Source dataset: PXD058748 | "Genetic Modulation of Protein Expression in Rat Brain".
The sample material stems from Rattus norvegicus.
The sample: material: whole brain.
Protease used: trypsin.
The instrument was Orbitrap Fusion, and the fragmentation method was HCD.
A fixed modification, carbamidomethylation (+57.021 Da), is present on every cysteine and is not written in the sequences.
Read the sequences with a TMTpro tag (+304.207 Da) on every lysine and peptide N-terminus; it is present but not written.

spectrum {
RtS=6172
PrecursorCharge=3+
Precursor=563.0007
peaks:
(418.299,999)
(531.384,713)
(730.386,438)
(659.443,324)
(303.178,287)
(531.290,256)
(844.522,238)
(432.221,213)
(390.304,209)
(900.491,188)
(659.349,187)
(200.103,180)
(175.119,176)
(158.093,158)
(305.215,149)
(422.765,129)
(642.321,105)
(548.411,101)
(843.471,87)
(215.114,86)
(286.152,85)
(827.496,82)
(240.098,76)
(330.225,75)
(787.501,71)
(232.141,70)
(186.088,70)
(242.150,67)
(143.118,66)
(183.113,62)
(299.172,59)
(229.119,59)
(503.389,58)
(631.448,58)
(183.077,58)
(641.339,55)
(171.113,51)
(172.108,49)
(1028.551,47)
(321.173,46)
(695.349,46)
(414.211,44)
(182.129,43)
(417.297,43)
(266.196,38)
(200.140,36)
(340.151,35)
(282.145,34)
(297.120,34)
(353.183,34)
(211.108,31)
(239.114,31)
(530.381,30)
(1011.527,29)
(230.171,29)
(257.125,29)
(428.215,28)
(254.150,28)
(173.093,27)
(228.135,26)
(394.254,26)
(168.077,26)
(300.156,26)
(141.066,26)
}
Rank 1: LLQQGLAQVEAGR (high, 99%)
PTMs: only the fixed ones
Calculated mass: 1685.9749 Da
Error: +3.2 ppm
Backbone bonds with an ion: 12 of 12
Species: Rattus norvegicus
Measured neutral mass: 1685.980 Da
Order not shown by the fragments: none
Annotation:
internal GL-CO 143.118
y1-NH3 158.093
internal GL 171.113
internal AQ-CO 172.108
y1 175.119
internal QG 186.088
internal AQ 200.103
internal QV-CO 200.140
internal VE-H2O 211.108
y2-NH3 215.114
internal QV 228.135
internal VE 229.119
y2 232.141
internal LQ 242.150
internal QQ 257.125
internal VEA-H2O 282.145
y3-NH3 286.152
internal QGL 299.172
internal VEA 300.156
y3 303.178
intact tag 305.215
y6-H2O^2+ 321.173
a1 390.304
y4-H2O 414.211
b1 418.299
internal AQVE 428.215
y4 432.221
a2 503.389
y5 531.290
b2 531.384
a3 631.448
y6-H2O 641.339
y6-NH3 642.321
y6 659.349
b3 659.443
y7 730.386
b4 787.501
b5-NH3 827.496
y8 843.471
b5 844.522
y9 900.491
y10-NH3 1011.527
y10 1028.551